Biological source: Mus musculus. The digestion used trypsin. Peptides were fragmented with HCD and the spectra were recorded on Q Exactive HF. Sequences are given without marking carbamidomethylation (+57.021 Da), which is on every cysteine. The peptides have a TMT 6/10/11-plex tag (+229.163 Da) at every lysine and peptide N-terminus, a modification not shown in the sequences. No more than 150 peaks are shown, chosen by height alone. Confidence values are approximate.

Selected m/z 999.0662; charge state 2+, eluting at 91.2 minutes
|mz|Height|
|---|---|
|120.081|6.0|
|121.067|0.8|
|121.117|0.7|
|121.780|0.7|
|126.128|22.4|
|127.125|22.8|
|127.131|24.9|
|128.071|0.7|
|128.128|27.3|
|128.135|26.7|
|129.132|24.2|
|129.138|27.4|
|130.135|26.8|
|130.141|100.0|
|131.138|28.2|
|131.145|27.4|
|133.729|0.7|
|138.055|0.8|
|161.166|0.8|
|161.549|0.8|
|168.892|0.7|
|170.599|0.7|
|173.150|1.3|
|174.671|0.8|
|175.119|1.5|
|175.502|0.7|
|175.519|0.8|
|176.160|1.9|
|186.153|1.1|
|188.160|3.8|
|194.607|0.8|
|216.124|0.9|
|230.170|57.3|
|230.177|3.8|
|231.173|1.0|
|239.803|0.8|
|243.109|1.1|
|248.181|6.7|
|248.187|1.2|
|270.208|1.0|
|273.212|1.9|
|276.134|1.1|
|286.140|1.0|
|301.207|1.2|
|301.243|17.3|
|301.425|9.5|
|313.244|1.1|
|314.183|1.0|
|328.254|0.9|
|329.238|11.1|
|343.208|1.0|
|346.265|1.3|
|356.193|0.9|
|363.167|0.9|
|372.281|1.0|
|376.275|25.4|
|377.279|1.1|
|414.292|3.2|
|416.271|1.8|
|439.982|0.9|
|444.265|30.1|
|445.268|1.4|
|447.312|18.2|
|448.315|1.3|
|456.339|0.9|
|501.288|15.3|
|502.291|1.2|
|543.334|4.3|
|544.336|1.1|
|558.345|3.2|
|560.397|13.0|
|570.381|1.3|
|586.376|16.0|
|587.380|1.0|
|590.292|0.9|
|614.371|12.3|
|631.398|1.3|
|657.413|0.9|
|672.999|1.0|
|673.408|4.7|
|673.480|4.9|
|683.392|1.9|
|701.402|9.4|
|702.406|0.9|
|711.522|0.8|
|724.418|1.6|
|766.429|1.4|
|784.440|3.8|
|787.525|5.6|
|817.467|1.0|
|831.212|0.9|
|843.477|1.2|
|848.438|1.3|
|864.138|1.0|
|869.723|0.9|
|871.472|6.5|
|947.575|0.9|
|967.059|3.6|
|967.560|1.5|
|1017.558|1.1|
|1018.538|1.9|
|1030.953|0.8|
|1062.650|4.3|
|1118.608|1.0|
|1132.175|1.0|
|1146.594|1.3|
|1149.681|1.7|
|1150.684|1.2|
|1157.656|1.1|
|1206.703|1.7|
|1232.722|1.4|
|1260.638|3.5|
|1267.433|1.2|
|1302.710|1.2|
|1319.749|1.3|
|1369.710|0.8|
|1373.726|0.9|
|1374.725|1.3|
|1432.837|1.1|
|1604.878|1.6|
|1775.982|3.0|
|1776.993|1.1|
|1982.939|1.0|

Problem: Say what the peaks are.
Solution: 376.28 -> y1 +K; 447.31 -> y2 +A; 560.40 -> y3 +L; 673.48 -> y4 +L; 787.53 -> y5 +N; 1062.65 -> y7 +FQ; 1149.68 -> y8 +S; 329.24 -> b1 +V; 444.27 -> b2 +D; 501.29 -> b3 +G; 614.37 -> b4 +I; 701.40 -> b5 +S; 848.44 -> b6 +M[+15.9949]; 1232.72 -> y9-CH4SO; 1319.75 -> y10-CH4SO; 1432.84 -> y11-CH4SO; 1604.88 -> y13-CH4SO; 683.39 -> b5-H2O; 784.44 -> b6-CH4SO; 871.47 -> b7-CH4SO; 1018.54 -> b8-CH4SO; 1146.59 -> b9-CH4SO; 1260.64 -> b10-CH4SO; 1373.73 -> b11-CH4SO; 301.24 -> a1; 416.27 -> a2; 586.38 -> a4; 673.41 -> a5; 967.06 -> prec-CH4SO^2; 243.11 -> int(QN); 276.13 -> int(FQ); 286.14 -> int(DGI); 356.19 -> int(QNL); 363.17 -> int(SFQ); 120.08 -> immonium F; 230.17 -> cleaved tag; 126.13 -> reporter; 127.13 -> reporter; 127.13 -> reporter; 128.13 -> reporter; 128.14 -> reporter; 129.13 -> reporter; 129.14 -> reporter; 130.14 -> reporter; 130.14 -> reporter; 131.14 -> reporter; 131.15 -> reporter; 231.17 -> cleaved tag iso1; 377.28 -> y1 iso1; 445.27 -> b2 iso1; 448.32 -> y2 iso1; 502.29 -> b3 iso1; 587.38 -> a4 iso1; 702.41 -> b5 iso1; 967.56 -> prec-CH4SO^2 iso1; 1150.68 -> y8 iso1; 1374.73 -> b11-CH4SO iso1

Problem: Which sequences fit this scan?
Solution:
* VDGISM[+15.9949]SFQNLLAK - 99%

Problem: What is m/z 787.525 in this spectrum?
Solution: m/z 787.525 represents y5, namely the last 5 residues (NLLAK), charge 1+.

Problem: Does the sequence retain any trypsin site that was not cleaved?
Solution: No, none.

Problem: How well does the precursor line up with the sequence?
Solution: That is an error of +5.5 ppm, since the calculated m/z is 999.0607.

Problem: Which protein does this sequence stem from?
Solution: AP-3 complex subunit delta-1 (Ap3d1, O54774), residues 1120 to 1133.